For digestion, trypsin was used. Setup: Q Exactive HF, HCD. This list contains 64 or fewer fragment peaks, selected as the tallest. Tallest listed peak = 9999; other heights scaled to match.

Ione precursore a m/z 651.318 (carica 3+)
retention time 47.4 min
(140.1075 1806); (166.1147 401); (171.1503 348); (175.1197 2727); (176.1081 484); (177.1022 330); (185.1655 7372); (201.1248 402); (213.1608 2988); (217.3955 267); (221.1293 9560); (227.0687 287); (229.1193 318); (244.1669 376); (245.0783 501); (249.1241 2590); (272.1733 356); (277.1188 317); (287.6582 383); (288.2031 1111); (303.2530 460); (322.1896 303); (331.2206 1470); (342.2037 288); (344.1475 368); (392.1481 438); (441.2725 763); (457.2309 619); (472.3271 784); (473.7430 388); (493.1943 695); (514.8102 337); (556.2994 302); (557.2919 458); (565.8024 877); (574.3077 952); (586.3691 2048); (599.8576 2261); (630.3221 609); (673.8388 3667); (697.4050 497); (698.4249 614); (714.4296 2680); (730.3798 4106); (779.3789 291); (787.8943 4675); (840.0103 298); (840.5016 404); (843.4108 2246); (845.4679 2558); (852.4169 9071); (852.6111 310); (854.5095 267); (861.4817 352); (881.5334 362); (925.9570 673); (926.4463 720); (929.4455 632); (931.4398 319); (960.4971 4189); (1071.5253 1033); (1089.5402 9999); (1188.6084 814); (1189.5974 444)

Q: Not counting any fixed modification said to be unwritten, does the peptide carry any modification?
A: Yes. The peptide carries the following: propionylation on K8.

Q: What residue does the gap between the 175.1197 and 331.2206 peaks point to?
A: The gap comes to 156.1009. The residue that fits is arginine (R), residue mass 156.1011.

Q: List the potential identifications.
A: TFEDISEK[+56.0262]GSLDQDRR (very likely, 90%)

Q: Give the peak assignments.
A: 221.1293: a2 | 852.4169: y14++ | 787.8943: y13++ | 730.3798: y12++ | 673.8388: y11++ | 175.1197: y1 | 249.1241: b2 | 843.4108: y14-H2O++ | 331.2206: y2 | 574.3077: y4 | 565.8024: y9++ | 493.1943: b4 | 925.9570: y15++ | 929.4455: y8-NH3 | 630.3221: y10++ | 245.0783: int(ED) | 557.2919: y9-NH3++ | 392.1481: int(FED) | 201.1248: int(IS) | 166.1147: y2++ | 473.7430: y8++ | 287.6582: y4++ | 229.1193: int(DI) | 277.1188: int(FE) | 556.2994: y4-H2O | 779.3789: y13-NH3++ | 227.0687: int(ED-H2O)

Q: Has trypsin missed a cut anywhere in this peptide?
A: 1 in total, after R15.

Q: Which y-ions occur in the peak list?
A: y1, y2, y4, y8, y9, y10, y11, y12, y13, y14 and y15.

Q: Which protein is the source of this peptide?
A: Glutathione synthetase (GSS, P48637), residues 238 to 253.